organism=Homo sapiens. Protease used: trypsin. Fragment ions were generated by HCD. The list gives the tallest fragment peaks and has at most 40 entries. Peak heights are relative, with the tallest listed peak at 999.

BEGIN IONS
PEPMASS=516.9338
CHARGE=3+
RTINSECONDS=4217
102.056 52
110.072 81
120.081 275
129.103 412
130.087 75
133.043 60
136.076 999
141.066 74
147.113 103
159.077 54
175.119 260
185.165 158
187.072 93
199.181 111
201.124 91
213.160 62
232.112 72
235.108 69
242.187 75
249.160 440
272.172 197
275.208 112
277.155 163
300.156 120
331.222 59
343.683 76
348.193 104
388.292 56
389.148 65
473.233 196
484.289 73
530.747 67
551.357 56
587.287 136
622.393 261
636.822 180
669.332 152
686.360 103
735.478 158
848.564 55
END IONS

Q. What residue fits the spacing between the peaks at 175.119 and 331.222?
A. gap=156.103; residue=arginine (R); residue mass=156.101

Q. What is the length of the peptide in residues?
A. Length: 12 residues.

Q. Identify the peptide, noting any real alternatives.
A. YLVLDC[+57.0215]VPEERR, probability 99%

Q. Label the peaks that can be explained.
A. 102.06 (imm(E)) | 133.04 (imm(C(cam))) | 136.08 (imm(Y)) | 175.12 (y1) | 185.17 (int(LV-CO)) | 213.16 (int(LV)) | 249.16 (a2) | 277.16 (b2) | 331.22 (y2) | 343.68 (y5^2) | 389.15 (int(LDC[+57.0215])) | 473.23 (y7^2) | 530.75 (y8^2) | 587.29 (y9^2) | 636.82 (y10^2) | 669.33 (y5-NH3) | 686.36 (y5)

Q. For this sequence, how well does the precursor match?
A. Calculated m/z 516.9328 implies an error of +1.9 ppm.

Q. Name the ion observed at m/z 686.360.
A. m/z: 686.360 | Ion: y5 | Description: the last 5 residues (PEERR), charge 1+